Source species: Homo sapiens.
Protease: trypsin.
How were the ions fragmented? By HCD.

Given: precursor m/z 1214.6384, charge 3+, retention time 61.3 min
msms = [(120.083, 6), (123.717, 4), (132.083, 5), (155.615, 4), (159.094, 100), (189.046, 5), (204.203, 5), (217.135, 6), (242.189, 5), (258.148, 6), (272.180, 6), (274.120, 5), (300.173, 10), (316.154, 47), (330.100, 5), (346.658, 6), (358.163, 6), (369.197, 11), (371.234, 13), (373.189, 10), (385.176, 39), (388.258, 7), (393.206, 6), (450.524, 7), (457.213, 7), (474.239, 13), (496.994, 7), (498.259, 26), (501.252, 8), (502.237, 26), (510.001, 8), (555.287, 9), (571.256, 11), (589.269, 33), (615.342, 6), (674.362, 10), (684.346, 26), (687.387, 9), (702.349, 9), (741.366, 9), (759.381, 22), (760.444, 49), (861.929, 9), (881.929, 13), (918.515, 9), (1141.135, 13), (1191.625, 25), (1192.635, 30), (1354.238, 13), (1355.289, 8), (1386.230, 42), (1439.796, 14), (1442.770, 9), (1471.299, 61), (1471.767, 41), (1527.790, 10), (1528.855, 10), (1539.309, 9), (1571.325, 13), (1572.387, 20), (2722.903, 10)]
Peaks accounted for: y3 +QLK = 388.258, y6 +PFQ = 760.444, y8 +GT = 918.515, y10 +SW = 1191.625, b3 +SDI = 316.154, b4 +W = 502.237, b5 +S = 589.269, b6 +L = 702.349, b7 +G = 759.381, y2-H2O = 242.189, y3-NH3 = 371.234, b5-H2O = 571.256, b6-H2O = 684.346, b7-H2O = 741.366, a4 = 474.239, a6 = 674.362, internal SLG = 258.148, internal IW-CO = 272.180, internal WS = 274.120, internal IW = 300.173, internal PFQ = 373.189, internal PFQQ = 501.252, immonium F = 120.083, immonium W = 159.094, y10 13C = 1192.635
Likeliest peptide: SDIWSLGITM(ox)IELAILRFPYDSWGTPFQQLK
How sure: probable
Modified residues: oxidation on M10
Formula: C171H257N39O47S
Calculated mass: 3640.8640 Da
Error: +8.1 ppm
Intensity explained: 51%
Bond coverage: 9 of 30
Protein's organism: Homo sapiens
Order not shown by the fragments: S1-I3, I8-D21, S22-W23, G24-T25, P26-Q28, Q29-K31